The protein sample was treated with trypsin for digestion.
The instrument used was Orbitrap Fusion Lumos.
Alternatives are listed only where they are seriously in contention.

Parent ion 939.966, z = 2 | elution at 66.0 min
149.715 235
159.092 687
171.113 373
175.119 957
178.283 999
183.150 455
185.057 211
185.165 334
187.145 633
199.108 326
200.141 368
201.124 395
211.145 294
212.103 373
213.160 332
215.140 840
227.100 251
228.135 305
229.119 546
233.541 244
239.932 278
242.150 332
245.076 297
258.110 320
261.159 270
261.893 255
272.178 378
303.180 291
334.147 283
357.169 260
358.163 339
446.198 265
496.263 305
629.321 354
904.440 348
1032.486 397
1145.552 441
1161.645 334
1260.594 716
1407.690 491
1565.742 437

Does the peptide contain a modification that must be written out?
No reportable modification.

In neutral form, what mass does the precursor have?
The calculation (m/z − 1.00728) × 2 returns 1877.917 Da.

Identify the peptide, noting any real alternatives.
TLVSAFDLQSFGYFQR, 90%

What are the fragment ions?
y1	175.119
a2	187.145
b2	215.140
y2	303.180
y7	904.440
y8	1032.486
y9	1145.552
y10	1260.594
y11	1407.690
y13	1565.742

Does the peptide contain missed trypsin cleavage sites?
Zero missed sites.

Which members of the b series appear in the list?
b2.

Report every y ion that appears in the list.
y1, y2, y7, y8, y9, y10, y11 and y13.

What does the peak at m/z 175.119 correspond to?
The ion y1 gives the peak at m/z 175.119; it corresponds to the last residue (R), charge 1+.